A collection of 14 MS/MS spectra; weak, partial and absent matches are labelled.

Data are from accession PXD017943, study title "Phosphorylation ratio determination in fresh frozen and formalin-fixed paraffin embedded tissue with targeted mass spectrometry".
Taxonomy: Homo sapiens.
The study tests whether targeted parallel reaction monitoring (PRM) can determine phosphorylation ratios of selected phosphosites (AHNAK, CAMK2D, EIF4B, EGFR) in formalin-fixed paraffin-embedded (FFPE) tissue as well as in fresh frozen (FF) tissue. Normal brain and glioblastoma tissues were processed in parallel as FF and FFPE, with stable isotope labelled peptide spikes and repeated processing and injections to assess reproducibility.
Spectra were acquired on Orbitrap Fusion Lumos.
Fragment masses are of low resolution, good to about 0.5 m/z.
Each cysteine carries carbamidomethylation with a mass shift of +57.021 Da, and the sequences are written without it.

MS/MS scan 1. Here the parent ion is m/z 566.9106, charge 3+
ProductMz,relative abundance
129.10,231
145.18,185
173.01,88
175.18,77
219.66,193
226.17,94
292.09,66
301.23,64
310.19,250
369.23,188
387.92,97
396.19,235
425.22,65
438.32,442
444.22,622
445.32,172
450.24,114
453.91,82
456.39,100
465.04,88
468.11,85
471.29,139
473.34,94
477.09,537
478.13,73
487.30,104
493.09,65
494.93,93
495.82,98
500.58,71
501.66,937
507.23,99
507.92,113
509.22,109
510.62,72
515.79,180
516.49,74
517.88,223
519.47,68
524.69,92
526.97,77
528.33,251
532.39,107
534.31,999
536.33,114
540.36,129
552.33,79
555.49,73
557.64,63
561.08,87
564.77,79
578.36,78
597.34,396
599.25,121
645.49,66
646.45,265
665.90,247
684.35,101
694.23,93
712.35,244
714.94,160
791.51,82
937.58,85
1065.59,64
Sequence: TAHYGS(ph)LPQKS(ph)HGR, secure, 99%
Explained peaks: 145.18 a(2), 173.01 b(2), 175.18 y(1), 219.66 y(4)-H3PO4(2+), 292.09 b(3)-H2O, 310.19 b(3), 369.23 y(3), 438.32 y(4)-H3PO4, 444.22 b(11)(3+), 473.34 b(4), 477.09 y(12)-H3PO4(3+), 501.66 y(8)(2+), 509.22 b(9)-H2O(2+) or b(13)(3+), 534.31 parent-H3PO4(3+), 536.33 y(4), 561.08 parent-H2O(3+), 564.77 y(10)-H3PO4(2+), 599.25 b(6)-H3PO4, 646.45 y(11)-H3PO4(2+) or y(5)-H2O, 665.90 b(11)(2+), 712.35 b(7)-H3PO4, 714.94 y(12)-H3PO4(2+), 937.58 b(9)-H3PO4, 1065.59 b(10)-H3PO4

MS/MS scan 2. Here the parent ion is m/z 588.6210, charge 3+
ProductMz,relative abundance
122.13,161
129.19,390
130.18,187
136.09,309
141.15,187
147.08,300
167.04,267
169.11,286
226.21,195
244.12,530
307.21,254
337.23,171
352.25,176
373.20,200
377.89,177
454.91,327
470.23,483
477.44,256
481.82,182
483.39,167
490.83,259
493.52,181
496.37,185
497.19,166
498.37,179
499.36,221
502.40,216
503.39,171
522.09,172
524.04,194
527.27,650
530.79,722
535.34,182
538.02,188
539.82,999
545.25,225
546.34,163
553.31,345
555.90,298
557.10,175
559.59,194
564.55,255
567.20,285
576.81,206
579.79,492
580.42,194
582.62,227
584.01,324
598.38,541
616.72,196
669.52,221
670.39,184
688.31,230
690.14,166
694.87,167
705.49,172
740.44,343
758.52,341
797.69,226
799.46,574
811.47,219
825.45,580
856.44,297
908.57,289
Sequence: S(ph)PSPAPAPAPAAAAGPPTR, probable, 85% or SPS(ph)PAPAPAPAAAAGPPTR, outside chance, 15%
Explained peaks, assuming the first: 167.04 b(2)-H3PO4, 352.25 b(3), 373.20 y(3), 454.91 y(10)(2+), 470.23 y(4), 477.44 b(10)(2+), 499.36 b(12)-H3PO4(2+), 527.27 y(5), 584.01 b(13)(2+), 598.38 y(6), 669.52 y(7), 688.31 b(7), 740.44 y(8), 811.47 y(9), 856.44 b(9), 908.57 y(10)

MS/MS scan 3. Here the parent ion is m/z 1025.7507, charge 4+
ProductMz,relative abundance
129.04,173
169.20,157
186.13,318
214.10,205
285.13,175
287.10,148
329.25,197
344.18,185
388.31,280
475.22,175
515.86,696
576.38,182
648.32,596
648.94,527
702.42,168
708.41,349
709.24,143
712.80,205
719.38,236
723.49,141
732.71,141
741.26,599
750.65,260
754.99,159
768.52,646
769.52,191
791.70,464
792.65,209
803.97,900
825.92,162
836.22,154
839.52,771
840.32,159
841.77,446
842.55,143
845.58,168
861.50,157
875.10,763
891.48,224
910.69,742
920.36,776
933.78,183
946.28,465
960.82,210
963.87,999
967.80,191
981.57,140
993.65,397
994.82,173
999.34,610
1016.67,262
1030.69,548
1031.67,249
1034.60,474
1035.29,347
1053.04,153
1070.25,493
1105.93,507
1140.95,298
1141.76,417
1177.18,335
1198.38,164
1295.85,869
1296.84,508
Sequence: ITFITSFGGS(ph)DEEAAAAAAAAAASGVTTGKPPAPPQPGGPAPGR, uncertain, 45% or ITFITS(ph)FGGSDEEAAAAAAAAAASGVTTGKPPAPPQPGGPAPGR, uncertain, 40% or ITFIT(ph)SFGGSDEEAAAAAAAAAASGVTTGKPPAPPQPGGPAPGR, outside chance, 5% or IT(ph)FITSFGGSDEEAAAAAAAAAASGVTTGKPPAPPQPGGPAPGR, outside chance, 5%
Explained peaks, assuming the first: 329.25 y(3), 344.18 b(3)-H2O, 475.22 b(4), 515.86 y(11)(2+), 576.38 b(5), 708.41 y(8), 709.24 y(8) 13C, 712.80 y(15)(2+), 741.26 y(16)(2+), 791.70 y(17)(2+), 920.36 y(20)(2+), 933.78 y(10), 963.87 y(21)(2+), 981.57 b(20)(2+), 993.65 b(10)-H3PO4, 994.82 b(10)-H3PO4 13C, 999.34 y(22)(2+), 1030.69 y(11), 1031.67 y(11) 13C, 1034.60 y(23)(2+), 1070.25 y(24)(2+), 1105.93 y(25)(2+), 1295.85 y(14), 1296.84 y(14) 13C

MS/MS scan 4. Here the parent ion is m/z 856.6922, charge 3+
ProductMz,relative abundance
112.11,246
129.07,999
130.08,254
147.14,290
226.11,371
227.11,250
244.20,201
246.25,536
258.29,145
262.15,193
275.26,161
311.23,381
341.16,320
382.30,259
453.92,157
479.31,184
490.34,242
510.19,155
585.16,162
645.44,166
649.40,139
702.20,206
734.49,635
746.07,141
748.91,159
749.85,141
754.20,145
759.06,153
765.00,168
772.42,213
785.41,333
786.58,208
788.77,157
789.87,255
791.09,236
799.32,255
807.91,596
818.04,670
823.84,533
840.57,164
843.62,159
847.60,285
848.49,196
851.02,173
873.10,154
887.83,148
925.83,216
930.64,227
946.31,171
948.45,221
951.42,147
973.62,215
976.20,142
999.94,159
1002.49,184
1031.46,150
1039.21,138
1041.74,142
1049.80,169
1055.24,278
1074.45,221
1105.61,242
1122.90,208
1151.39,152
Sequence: KPDGVKESTES(ph)S(ph)NTTIEDEDVK, outside chance, 20% or KPDGVKES(ph)TESS(ph)NTTIEDEDVK, outside chance, 15% or KPDGVKES(ph)TES(ph)SNTTIEDEDVK, outside chance, 15% or KPDGVKEST(ph)ESS(ph)NTTIEDEDVK, outside chance, 5%
Explained peaks, assuming the first: 129.07 y(1)-H2O, 147.14 y(1), 226.11 b(2), 246.25 y(2), 341.16 b(3), 479.31 b(5)-H2O, 490.34 y(4), 734.49 y(6), 765.00 y(13)-H3PO4(2+), 823.84 parent-H3PO4(3+), 847.60 y(7), 848.49 y(7) 13C, 851.02 parent-H2O(3+), 948.45 y(8), 973.62 b(17)-H2O(2+)

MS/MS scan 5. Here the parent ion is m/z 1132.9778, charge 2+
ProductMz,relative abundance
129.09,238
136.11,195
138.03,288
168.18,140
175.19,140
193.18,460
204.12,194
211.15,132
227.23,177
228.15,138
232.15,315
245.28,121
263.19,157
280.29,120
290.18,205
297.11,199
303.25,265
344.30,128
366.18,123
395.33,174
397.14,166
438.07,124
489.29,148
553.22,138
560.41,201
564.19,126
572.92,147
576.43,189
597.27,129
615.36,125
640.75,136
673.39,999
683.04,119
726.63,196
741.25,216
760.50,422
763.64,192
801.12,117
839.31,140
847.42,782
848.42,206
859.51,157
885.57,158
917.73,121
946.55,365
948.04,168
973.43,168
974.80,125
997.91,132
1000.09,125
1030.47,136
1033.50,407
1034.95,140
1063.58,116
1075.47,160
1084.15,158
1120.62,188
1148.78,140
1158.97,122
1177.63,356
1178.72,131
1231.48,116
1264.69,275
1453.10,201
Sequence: LNS(ph)SSGSGSGSSGSSVSSPSWAGR, outside chance, 35% or LNSSSGS(ph)GSGSSGSSVSSPSWAGR, outside chance, 15% or LNSSS(ph)GSGSGSSGSSVSSPSWAGR, outside chance, 15% or LNSS(ph)SGSGSGSSGSSVSSPSWAGR, outside chance, 10%
Explained peaks, assuming the first: 175.19 y(1), 211.15 b(2)-NH3, 228.15 b(2), 232.15 y(2), 303.25 y(3), 395.33 b(3), 489.29 y(4), 576.43 y(5), 615.36 b(7)-H3PO4, 673.39 y(6), 760.50 y(7), 839.31 b(9)-H2O, 847.42 y(8), 848.42 y(8) 13C, 946.55 y(9), 973.43 a(11), 1033.50 y(10), 1084.15 parent-H3PO4(2+), 1120.62 y(11), 1177.63 y(12), 1178.72 y(12) 13C, 1264.69 y(13)

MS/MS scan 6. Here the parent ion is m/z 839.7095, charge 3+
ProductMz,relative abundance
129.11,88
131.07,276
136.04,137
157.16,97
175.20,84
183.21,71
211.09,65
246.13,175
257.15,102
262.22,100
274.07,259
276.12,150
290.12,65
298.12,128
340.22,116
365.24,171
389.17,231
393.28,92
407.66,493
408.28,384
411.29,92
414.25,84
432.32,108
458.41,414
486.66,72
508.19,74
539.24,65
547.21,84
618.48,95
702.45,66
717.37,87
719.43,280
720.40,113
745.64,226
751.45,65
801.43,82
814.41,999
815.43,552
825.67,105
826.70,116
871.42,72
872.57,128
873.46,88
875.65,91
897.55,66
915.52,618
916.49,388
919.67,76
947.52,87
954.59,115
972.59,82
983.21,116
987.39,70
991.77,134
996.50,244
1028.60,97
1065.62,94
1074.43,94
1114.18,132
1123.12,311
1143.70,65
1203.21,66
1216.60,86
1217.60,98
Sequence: LCDFGSASHVADNDITPY(ph)LVSR, secure, 98%
Explained peaks: 157.16 y(1)-H2O, 175.20 y(1), 246.13 a(2), 262.22 y(2), 274.07 b(2), 389.17 b(3), 407.66 y(6)(2+), 458.41 y(7)(2+), 508.19 a(4), 717.37 y(5), 745.64 b(14)(2+), 751.45 b(7), 814.41 y(6), 815.43 y(6) 13C, 897.55 y(7)-H2O, 915.52 y(7), 916.49 y(7) 13C, 919.67 y(16)(2+), 991.77 y(18)(2+), 1028.60 y(8), 1074.43 b(10), 1143.70 y(9)

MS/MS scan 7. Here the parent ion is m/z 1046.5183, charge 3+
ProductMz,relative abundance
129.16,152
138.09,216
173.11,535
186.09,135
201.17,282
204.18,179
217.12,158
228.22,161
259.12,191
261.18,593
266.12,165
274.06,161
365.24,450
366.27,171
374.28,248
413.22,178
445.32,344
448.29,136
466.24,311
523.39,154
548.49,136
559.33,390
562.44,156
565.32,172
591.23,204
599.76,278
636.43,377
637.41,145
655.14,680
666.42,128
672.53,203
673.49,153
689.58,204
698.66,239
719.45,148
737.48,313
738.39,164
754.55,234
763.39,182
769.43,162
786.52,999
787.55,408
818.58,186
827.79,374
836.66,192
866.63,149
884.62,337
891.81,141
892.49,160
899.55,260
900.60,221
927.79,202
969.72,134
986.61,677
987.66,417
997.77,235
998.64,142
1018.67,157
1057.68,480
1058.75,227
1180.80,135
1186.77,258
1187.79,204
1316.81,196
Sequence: TVPPAVTGITFLSGGQS(ph)EEEASINLNAINK, uncertain, 50% or TVPPAVTGITFLS(ph)GGQSEEEASINLNAINK, outside chance, 30% or TVPPAVTGIT(ph)FLSGGQSEEEASINLNAINK, outside chance, 15%
Explained peaks, assuming the first: 129.16 y(1)-H2O, 173.11 a(2), 201.17 b(2), 261.18 y(2), 374.28 y(3), 445.32 y(4), 448.29 b(5)-H2O, 466.24 b(5), 559.33 y(5), 565.32 b(6), 666.42 b(7), 672.53 y(6), 769.43 y(7)-NH3, 786.52 y(7), 787.55 y(7) 13C, 818.58 b(9)-H2O, 836.66 b(9), 899.55 y(8), 927.79 b(19)-H3PO4(2+) or y(17)(2+), 986.61 y(9), 987.66 y(9) 13C, 1018.67 y(19)-H2O(2+), 1057.68 y(10), 1058.75 y(10) 13C, 1186.77 y(11), 1187.79 y(11) 13C

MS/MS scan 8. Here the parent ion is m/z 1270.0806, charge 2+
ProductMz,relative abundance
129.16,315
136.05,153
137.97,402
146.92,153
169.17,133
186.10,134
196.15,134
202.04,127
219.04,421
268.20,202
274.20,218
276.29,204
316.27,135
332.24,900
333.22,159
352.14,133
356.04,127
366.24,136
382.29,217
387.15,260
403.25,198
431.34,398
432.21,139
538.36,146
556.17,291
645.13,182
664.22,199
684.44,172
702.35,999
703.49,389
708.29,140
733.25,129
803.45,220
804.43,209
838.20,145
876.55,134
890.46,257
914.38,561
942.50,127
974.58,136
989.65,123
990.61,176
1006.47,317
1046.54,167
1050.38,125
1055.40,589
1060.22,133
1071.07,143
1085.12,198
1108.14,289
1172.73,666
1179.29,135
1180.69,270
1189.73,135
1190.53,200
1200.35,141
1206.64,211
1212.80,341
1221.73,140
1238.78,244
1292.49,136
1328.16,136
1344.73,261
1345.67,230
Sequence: AM(ox)IVPSSPSKT(ph)PEEVSTPAEEEK, favoured, 65% or AM(ox)IVPSS(ph)PSKTPEEVSTPAEEEK, outside chance, 15% or AM(ox)IVPS(ph)SPSKTPEEVSTPAEEEK, outside chance, 10% or AM(ox)IVPSSPS(ph)KTPEEVSTPAEEEK, outside chance, 10%
Explained peaks, assuming the first: 129.16 y(1)-H2O, 219.04 b(2), 276.29 y(2), 332.24 b(3), 403.25 a(4), 431.34 b(4), 432.21 b(4) 13C, 684.44 b(7)-H2O, 702.35 y(6), 703.49 y(6) 13C, 803.45 y(7), 890.46 y(8), 989.65 y(9), 1006.47 y(18)(2+), 1055.40 y(19)(2+) or y(20)-H3PO4(2+), 1344.73 y(12), 1345.67 y(12) 13C

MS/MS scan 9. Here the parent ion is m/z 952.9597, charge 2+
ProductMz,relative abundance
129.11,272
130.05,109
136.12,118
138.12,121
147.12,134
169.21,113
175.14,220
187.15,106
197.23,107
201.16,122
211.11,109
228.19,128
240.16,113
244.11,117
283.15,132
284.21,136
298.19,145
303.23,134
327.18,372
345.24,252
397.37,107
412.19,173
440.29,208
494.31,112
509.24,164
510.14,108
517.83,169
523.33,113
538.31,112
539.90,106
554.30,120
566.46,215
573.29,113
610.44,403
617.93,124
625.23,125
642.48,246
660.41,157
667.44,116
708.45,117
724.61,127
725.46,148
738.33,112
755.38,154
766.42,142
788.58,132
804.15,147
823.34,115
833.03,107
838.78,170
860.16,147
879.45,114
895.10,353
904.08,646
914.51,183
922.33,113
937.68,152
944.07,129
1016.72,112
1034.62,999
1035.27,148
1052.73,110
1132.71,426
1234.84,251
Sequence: ETNLDSLPLVDTHS(ph)KR, probable, 85% or ETNLDSLPLVDT(ph)HSKR, outside chance, 10%
Explained peaks, assuming the first: 175.14 y(1), 303.23 y(2), 327.18 b(3)-H2O, 345.24 b(3), 440.29 b(4)-H2O, 573.29 b(5), 610.44 y(5)-H3PO4, 642.48 b(6)-H2O, 660.41 b(6), 708.45 y(5), 724.61 y(12)(2+), 725.46 y(6)-H3PO4, 755.38 b(7)-H2O, 823.34 y(6), 904.08 parent-H3PO4(2+), 922.33 y(7), 937.68 y(8)-H3PO4, 944.07 parent-H2O(2+), 1034.62 y(9)-H3PO4, 1132.71 y(9), 1234.84 y(11)-H3PO4

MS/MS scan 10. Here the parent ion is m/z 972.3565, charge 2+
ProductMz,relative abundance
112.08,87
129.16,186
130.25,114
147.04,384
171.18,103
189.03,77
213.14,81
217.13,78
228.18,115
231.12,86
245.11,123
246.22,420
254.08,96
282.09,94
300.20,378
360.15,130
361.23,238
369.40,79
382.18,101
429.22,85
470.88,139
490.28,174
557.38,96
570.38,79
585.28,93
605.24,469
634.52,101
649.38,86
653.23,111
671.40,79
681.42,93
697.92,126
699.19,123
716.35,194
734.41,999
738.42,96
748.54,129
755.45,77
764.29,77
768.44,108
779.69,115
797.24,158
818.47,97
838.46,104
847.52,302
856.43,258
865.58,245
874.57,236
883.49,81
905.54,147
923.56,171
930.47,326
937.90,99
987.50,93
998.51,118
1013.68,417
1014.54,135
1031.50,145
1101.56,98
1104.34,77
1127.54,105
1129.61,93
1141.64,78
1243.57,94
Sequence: ESTES(ph)SNTT(ph)IEDEDVK, outside chance, 25% or EST(ph)ESSNTT(ph)IEDEDVK, outside chance, 25% or ESTESS(ph)NTT(ph)IEDEDVK, outside chance, 10% or ESTES(ph)SNT(ph)TIEDEDVK, outside chance, 10%
Explained peaks, assuming the first: 129.16 y(1)-H2O, 147.04 y(1), 189.03 a(2), 217.13 b(2), 228.18 y(2)-H2O, 246.22 y(2), 300.20 b(3)-H2O, 361.23 y(3), 429.22 b(4)-H2O, 490.28 y(4), 605.24 y(5), 716.35 y(6)-H2O, 734.41 y(6), 797.24 b(7)-H2O, 818.47 b(8)-H3PO4, 847.52 y(7), 923.56 parent-H3PO4(2+), 930.47 y(8)-H3PO4, 1031.50 y(9)-H3PO4, 1129.61 y(9), 1243.57 y(10)

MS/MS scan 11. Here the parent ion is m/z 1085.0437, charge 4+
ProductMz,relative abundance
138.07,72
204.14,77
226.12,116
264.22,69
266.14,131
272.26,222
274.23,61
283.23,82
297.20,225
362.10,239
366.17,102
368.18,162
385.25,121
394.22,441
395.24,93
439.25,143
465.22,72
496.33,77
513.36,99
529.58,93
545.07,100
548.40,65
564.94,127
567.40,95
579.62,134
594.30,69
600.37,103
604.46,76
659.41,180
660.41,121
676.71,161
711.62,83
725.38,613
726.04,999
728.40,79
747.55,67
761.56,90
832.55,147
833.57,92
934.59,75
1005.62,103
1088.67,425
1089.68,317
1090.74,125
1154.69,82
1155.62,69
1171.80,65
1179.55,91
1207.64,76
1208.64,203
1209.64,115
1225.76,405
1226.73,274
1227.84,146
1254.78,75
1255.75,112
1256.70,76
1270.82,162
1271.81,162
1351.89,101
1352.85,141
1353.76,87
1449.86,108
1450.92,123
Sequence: no peptide assigned

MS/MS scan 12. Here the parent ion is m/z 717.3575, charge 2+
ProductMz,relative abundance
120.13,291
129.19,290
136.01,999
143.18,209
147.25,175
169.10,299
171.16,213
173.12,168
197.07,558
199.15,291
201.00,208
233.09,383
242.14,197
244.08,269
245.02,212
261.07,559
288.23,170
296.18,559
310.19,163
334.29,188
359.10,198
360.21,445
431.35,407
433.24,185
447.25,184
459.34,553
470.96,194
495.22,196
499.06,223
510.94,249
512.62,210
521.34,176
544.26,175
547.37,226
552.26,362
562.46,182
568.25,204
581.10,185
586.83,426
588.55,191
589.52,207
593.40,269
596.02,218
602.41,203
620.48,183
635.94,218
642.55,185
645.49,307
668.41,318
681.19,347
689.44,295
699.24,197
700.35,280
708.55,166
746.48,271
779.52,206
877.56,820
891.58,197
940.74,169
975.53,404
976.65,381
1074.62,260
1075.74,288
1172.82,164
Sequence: YPVVPVHLDT(ph)TI, secure, 98%
Explained peaks: 233.09 y(2) or a(2), 261.07 b(2), 360.21 b(3), 431.35 y(4)-H3PO4 or a(4), 459.34 b(4), 544.26 y(5)-H3PO4, 552.26 b(10)-H3PO4(2+), 586.83 y(11)-H3PO4(2+), 635.94 y(11)(2+), 668.41 parent-H3PO4(2+), 681.19 y(6)-H3PO4, 708.55 parent-H2O(2+), 779.52 y(6), 877.56 y(8)-H3PO4, 975.53 y(8), 1074.62 y(9), 1075.74 y(10)-H3PO4, 1172.82 y(11)-H3PO4

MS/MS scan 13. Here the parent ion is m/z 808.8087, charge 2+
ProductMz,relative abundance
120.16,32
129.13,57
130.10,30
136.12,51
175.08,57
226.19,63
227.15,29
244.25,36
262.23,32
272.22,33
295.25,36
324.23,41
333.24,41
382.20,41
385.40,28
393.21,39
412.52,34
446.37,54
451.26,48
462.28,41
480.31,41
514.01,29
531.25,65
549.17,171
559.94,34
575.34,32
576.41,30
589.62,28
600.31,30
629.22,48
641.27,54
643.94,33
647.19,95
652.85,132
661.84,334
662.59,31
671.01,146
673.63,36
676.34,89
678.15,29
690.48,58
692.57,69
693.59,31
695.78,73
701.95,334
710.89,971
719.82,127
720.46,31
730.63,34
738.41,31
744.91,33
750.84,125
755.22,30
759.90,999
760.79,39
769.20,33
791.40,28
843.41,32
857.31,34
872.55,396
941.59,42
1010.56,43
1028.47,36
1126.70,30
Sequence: SRS(ph)S(ph)S(ph)PVTELASR, favoured, 65% or S(ph)RS(ph)SS(ph)PVTELASR, outside chance, 25% or S(ph)RS(ph)S(ph)SPVTELASR, outside chance, 10%
Explained peaks, assuming the first: 175.08 y(1), 226.19 b(2)-H2O, 262.23 y(2), 333.24 y(3), 393.21 b(3)-H2O, 446.37 y(4), 480.31 b(4)-H3PO4, 575.34 y(5), 647.19 b(5)-H3PO4, 676.34 y(6), 759.90 parent-H3PO4(2+), 843.41 b(7)-H3PO4, 872.55 y(8), 941.59 y(9)-H3PO4

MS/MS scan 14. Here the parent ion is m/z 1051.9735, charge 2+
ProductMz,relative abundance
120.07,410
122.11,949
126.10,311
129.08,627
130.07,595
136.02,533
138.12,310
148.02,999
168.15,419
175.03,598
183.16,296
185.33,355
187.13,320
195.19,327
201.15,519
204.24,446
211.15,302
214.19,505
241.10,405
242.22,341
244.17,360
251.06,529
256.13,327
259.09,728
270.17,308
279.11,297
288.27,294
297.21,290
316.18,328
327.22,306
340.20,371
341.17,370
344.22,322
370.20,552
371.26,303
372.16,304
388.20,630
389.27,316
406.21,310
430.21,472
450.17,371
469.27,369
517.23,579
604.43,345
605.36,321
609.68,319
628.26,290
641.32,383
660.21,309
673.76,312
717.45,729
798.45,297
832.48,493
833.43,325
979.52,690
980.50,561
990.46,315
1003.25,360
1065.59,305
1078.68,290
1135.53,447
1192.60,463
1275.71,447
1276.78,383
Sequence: GTGGVDT(ph)AATGGVFDISNLDR, uncertain, 55% or GTGGVDTAAT(ph)GGVFDISNLDR, uncertain, 40%
Explained peaks, assuming the first: 120.07 F immonium, 175.03 y(1), 372.16 b(5), 469.27 b(6)-H2O, 517.23 y(4), 604.43 y(5), 641.32 b(8)-H3PO4, 717.45 y(6), 832.48 y(7), 833.43 y(7) 13C, 979.52 y(8), 1003.25 parent-H3PO4(2+), 1078.68 y(9), 1135.53 y(10), 1192.60 y(11)